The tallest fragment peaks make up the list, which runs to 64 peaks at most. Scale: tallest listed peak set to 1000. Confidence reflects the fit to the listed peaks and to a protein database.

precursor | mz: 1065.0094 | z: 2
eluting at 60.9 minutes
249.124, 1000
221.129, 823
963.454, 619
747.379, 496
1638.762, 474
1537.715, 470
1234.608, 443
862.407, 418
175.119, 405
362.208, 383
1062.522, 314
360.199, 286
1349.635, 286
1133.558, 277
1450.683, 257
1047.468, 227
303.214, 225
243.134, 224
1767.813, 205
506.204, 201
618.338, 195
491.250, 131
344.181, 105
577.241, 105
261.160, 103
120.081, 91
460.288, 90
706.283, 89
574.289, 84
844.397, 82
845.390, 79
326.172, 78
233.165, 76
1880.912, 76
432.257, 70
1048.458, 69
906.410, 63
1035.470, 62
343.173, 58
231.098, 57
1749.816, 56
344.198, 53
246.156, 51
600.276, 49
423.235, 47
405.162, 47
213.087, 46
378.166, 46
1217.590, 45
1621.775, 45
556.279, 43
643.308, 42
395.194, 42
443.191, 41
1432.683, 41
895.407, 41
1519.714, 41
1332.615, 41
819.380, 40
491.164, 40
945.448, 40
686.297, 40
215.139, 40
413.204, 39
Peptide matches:
* TFLETSTDTAVTN(+0.98)EWEKR (confident, 99%)
Modifications: deamidation on N13; Molecular formula: C92H141N23O35; Matched intensity: 81%; Protein: Band 4.1-like protein 3 (EPB41L3, Q9Y2J2)
Ions assigned:
249.124, 1000 = b2
221.129, 823 = a2
963.454, 619 = y7
747.379, 496 = y5
1638.762, 474 = y14
1537.715, 470 = y13
1234.608, 443 = y10
862.407, 418 = y6
175.119, 405 = y1
362.208, 383 = b3
1062.522, 314 = y8
360.199, 286 = unassigned
1349.635, 286 = y11
1133.558, 277 = y9
1450.683, 257 = y12
1047.468, 227 = unassigned
303.214, 225 = y2
243.134, 224 = internal LE
1767.813, 205 = y15
506.204, 201 = unassigned
618.338, 195 = y4
491.250, 131 = b4
344.181, 105 = internal LET
577.241, 105 = unassigned
261.160, 103 = internal FL
120.081, 91 = Imm-F
460.288, 90 = unassigned
706.283, 89 = unassigned
574.289, 84 = b5-H2O
844.397, 82 = y6-H2O
845.390, 79 = unassigned
326.172, 78 = internal LET-H2O
233.165, 76 = internal FL-CO
1880.912, 76 = unassigned
432.257, 70 = y3
1048.458, 69 = unassigned
906.410, 63 = unassigned
1035.470, 62 = unassigned
343.173, 58 = unassigned
231.098, 57 = internal ET
1749.816, 56 = unassigned
344.198, 53 = b3-H2O
246.156, 51 = unassigned
600.276, 49 = unassigned
423.235, 47 = unassigned
405.162, 47 = internal TSTD
213.087, 46 = internal ET-H2O
378.166, 46 = unassigned
1217.590, 45 = y10-NH3
1621.775, 45 = unassigned
556.279, 43 = unassigned
643.308, 42 = unassigned
395.194, 42 = unassigned
443.191, 41 = unassigned
1432.683, 41 = y12-H2O
895.407, 41 = b8
1519.714, 41 = y13-H2O
1332.615, 41 = y11-NH3
819.380, 40 = unassigned
491.164, 40 = unassigned
945.448, 40 = y7-H2O
686.297, 40 = unassigned
215.139, 40 = internal LE-CO
413.204, 39 = unassigned

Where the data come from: Source organism: Homo sapiens. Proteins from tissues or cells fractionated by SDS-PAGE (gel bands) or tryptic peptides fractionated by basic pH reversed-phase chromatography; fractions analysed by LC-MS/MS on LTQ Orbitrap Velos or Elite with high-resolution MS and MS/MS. Sample details: clinical group: histologically normal; time: adult; material: frontal cortex; extract: basic reversed-phase peptide fractionation; method: basic reversed-phase fractionation, LTQ Orbitrap Elite; fraction: 02. The digest was prepared with trypsin. Tandem mass spectra were obtained by HCD.